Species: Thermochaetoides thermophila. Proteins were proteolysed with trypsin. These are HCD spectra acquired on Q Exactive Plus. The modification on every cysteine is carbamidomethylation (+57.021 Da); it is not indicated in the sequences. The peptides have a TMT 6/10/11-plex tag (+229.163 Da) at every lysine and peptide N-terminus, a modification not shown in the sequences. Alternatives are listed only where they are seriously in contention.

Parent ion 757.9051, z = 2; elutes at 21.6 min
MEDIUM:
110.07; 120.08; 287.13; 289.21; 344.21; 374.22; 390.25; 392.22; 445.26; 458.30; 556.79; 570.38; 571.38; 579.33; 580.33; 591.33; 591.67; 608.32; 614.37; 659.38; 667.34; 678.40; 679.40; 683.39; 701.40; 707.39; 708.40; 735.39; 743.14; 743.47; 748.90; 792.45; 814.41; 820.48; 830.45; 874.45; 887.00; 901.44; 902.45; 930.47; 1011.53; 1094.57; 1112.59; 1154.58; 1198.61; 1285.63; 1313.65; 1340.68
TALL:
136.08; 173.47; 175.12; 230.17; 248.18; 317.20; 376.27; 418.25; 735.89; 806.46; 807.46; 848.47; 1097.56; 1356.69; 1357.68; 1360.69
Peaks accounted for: 120.08 = immonium F; 136.08 = immonium Y; 175.12 = y1; 230.17 = tag ion; 287.13 = y2-17; 289.21 = a1; 317.20 = b1; 390.25 = a2; 418.25 = b2; 614.37 = b4; 667.34 = y5; 683.39 = b5-18; 701.40 = b5; 748.90 = precursor-18^2; 814.41 = y6; 820.48 = a6; 830.45 = b6-18; 848.47 = b6; 901.44 = y7; 1011.53 = b7; 1094.57 = b8-18; 1097.56 = y9; 1112.59 = b8; 1198.61 = y10; 1340.68 = b10
Candidate: STPVSFYTVER
Confidence: very high
Calculated monoisotopic mass: 1513.7979 Da
Matched intensity: 47%
Bonds covered: 8 of 10
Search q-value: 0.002
Peptide ends: one end was not made by the enzyme